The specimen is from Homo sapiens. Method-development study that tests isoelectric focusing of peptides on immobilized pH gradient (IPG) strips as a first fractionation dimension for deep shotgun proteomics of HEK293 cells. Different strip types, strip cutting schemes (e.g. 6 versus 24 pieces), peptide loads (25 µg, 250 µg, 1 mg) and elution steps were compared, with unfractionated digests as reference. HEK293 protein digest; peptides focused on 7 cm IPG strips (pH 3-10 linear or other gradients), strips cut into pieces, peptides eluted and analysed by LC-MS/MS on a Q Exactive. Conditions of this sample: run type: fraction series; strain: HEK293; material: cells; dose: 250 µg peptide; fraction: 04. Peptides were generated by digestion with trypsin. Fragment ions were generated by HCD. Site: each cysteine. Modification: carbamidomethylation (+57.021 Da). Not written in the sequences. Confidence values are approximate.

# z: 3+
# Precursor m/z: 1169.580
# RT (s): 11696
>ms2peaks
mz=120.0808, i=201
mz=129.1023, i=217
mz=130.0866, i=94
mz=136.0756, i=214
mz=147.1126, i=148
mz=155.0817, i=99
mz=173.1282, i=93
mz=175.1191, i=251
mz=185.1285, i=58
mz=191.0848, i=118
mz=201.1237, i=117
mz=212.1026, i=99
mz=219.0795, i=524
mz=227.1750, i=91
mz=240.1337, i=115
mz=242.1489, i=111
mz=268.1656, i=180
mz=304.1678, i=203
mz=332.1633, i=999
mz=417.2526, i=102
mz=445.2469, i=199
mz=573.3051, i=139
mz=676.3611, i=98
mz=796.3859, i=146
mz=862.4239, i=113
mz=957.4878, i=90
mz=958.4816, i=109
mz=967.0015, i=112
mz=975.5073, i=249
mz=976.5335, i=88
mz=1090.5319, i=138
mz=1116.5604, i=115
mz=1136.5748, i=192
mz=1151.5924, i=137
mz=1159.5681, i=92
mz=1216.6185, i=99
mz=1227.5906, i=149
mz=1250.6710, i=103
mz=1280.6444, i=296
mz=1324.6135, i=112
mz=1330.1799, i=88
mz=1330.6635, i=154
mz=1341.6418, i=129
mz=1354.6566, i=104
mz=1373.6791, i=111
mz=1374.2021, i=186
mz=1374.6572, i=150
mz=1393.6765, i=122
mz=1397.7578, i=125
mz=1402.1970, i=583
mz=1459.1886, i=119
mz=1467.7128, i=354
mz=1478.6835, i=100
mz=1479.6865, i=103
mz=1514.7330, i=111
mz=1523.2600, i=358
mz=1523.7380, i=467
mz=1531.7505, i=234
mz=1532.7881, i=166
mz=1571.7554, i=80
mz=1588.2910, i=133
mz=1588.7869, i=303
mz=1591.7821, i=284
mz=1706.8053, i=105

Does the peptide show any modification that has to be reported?
Affirmative: oxidation on M1.

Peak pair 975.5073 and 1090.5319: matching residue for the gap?
The difference is 115.0246, which corresponds to aspartate (D), residue mass 115.0269.

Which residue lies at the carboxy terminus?
R, arginine.

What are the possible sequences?
M[Oxidation]ALIQMGSVEEAVQALIDLHNHDLGENHHLR (0.99)

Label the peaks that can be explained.
y1 = 175.1191, y5 = 676.3611, y7 = 862.4239, y8 = 975.5073, y9 = 1090.5319, y10 = 1227.5906, y11 = 1341.6418, y12 = 1478.6835, y13 = 1591.7821, y13 2+ = 796.3859, y14 = 1706.8053, y16 2+ = 967.0015, y20 2+ = 1151.5924, y22 2+ = 1280.6444, y23 2+ = 1330.1799, y24 2+ = 1373.6791, y25 2+ = 1402.1970, y26 2+ = 1467.7128, y27 2+ = 1531.7505, y28 2+ = 1588.2910, b2 = 219.0795, b3 = 332.1633, b4 = 445.2469, b5 = 573.3051, y8-H2O = 957.4878, y8-NH3 = 958.4816, y11-NH3 = 1324.6135, y25-NH3 2+ = 1393.6765, y26-NH3 2+ = 1459.1886, b2-CH4SO = 155.0817, b3-CH4SO = 268.1656, a2 = 191.0848, a3 = 304.1678, a4 = 417.2526, AL internal = 185.1285, LI internal = 227.1750, IQ internal = 242.1489, y12 isotope = 1479.6865, y28 2+ isotope = 1588.7869

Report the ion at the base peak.
The annotation at m/z 332.1633 is b3, which stands for the first 3 residues (MAL), charge 1+.

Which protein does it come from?
Polypyrimidine tract-binding protein 1 (PTBP1, P26599), residues 519 to 549.